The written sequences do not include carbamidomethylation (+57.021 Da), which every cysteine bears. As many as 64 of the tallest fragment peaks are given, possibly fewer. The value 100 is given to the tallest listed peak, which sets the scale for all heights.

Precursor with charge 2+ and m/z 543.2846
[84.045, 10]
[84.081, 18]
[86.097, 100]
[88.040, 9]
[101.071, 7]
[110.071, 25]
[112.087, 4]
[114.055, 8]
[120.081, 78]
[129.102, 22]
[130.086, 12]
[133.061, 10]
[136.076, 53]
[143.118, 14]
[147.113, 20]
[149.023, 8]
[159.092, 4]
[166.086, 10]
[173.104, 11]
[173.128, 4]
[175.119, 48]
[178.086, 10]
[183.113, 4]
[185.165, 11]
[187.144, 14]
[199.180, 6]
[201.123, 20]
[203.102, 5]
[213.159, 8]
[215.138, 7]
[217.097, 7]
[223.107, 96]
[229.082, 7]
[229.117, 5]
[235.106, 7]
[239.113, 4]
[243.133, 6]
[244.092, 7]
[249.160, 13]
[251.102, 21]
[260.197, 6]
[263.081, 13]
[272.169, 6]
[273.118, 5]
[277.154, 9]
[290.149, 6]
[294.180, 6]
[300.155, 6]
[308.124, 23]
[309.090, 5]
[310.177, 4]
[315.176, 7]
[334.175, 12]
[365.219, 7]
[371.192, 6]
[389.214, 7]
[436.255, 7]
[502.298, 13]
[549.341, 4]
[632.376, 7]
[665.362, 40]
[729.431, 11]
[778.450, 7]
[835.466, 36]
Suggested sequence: SYGIYIVDR (0.99)
Modified residues: none | Mass error: -0.6 ppm | Matched intensity: 53% | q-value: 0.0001 | Neutral mass: 1084.555 Da | Order not shown by the fragments: S1-Y2
Fragment ions:
| m/z | ion |
|---|---|
| 175.12 | y(1) |
| 290.15 | y(2) |
| 389.21 | y(3) |
| 502.30 | y(4) |
| 665.36 | y(5) |
| 778.45 | y(6) |
| 835.47 | y(7) |
| 251.10 | b(2) |
| 308.12 | b(3) |
| 273.12 | y(2)-NH3 |
| 223.11 | a(2) |
| 185.17 | int(IV-CO) |
| 213.16 | int(IV) |
| 249.16 | int(IY-CO) |
| 277.15 | int(IY) |
| 334.18 | int(YGI) |
| 86.10 | imm. L/I |
| 88.04 | imm. D |
| 112.09 | imm. R-NH3 |
| 136.08 | imm. Y |

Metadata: The sample material stems from Schistosoma mansoni. The sample: material: male head; time: adult, 45 days after mouse infection; sex: male. Proteins were digested with trypsin.